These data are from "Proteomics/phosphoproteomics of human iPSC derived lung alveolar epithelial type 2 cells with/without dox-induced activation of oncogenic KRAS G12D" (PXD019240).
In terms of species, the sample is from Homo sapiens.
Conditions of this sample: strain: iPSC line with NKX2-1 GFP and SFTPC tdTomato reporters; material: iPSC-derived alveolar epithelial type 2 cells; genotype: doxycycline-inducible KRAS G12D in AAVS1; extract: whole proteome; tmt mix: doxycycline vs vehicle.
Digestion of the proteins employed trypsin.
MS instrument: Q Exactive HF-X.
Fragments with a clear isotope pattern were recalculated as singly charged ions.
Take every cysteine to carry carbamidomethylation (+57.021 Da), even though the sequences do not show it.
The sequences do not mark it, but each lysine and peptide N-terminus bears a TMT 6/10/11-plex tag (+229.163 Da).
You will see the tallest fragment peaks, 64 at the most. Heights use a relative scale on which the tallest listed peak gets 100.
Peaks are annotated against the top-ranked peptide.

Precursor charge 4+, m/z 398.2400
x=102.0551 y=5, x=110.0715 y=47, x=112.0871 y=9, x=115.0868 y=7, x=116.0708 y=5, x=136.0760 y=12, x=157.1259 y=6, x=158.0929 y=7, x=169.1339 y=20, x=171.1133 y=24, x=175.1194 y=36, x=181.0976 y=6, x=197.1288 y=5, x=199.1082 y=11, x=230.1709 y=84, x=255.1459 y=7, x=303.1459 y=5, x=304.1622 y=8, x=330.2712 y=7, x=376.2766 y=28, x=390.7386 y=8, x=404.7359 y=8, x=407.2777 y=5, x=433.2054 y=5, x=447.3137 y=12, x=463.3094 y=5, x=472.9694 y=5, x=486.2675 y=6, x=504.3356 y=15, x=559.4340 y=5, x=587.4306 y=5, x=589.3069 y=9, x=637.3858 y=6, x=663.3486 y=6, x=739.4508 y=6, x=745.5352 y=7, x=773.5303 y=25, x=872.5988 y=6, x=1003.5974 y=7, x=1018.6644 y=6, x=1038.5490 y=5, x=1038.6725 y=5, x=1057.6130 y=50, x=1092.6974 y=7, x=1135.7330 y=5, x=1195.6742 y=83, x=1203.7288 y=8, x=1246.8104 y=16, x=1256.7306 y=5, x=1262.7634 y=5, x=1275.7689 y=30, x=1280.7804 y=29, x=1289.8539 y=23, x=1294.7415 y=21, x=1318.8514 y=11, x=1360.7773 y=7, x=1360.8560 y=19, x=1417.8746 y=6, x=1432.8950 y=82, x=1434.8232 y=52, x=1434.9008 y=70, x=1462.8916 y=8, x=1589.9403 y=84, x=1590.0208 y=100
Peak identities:
* 102.0551 = imm E
* 112.0871 = imm R-17
* 158.0929 = y1-17
* 175.1194 = y1
* 230.1709 = cleaved tag
* 304.1622 = y2
* 433.2054 = y3
* 589.3069 = y4
* 745.5352 = a3
* 773.5303 = b3
* 872.5988 = b4
* 1256.7306 = y8-17
* 1589.9403 = parent
Proposed peptides:
* SVKVEREER: good, 90%
Precursor mass error: +0.4 ppm | Bond coverage: 6 of 8 | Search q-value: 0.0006 | Taxon: Homo sapiens | Neutral mass: 1588.931 Da